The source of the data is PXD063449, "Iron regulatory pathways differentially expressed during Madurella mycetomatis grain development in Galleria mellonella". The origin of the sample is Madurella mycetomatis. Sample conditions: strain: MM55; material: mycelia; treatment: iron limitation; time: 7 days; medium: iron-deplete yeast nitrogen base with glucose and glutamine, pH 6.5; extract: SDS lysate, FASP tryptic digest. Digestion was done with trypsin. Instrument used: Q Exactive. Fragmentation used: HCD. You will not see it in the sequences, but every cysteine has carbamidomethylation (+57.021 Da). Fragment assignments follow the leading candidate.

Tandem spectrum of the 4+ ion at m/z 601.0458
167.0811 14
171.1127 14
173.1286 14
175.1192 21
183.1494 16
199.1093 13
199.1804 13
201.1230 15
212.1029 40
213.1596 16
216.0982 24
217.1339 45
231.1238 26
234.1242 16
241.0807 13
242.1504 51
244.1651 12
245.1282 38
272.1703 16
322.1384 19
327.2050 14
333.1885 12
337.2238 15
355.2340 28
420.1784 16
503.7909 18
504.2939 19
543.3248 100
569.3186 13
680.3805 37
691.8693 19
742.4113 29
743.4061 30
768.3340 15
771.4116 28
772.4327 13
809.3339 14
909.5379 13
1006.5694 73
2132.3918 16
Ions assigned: 175.1192 [y1], 272.1703 [y5²⁺], 322.1384 [b3], 327.2050 [int(PTK)], 333.1885 [y3], 503.7909 [y9²⁺], 504.2939 [y9²⁺+i], 543.3248 [y5], 569.3186 [y10²⁺], 680.3805 [y6], 809.3339 [b7], 909.5379 [y8], 1006.5694 [y9]
Candidate: TGYQEETPNPFMPTKHPITGR, 90%
Theoretical neutral mass: 2400.1532 Da
Precursor error: +0.4 ppm
Intensity explained: 38%
Bonds covered: 9 of 20
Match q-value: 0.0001
From protein: Diphthamide biosynthesis protein 4 (MMYC01_205053, A0A175W2N3)
Organism: Madurella mycetomatis